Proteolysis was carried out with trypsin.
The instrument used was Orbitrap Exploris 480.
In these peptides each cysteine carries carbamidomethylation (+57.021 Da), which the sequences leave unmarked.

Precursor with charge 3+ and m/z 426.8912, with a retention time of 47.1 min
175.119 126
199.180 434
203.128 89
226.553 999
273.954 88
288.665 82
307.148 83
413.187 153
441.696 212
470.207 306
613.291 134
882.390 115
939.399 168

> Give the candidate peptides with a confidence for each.
IIIGGPDHWDR
Probability: 99%

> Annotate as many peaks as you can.
y1 = 175.12, y4 = 613.29, y4^2 = 307.15, y6^2 = 413.19, y7 = 882.39, y7^2 = 441.70, y8 = 939.40, y8^2 = 470.21, a2 = 199.18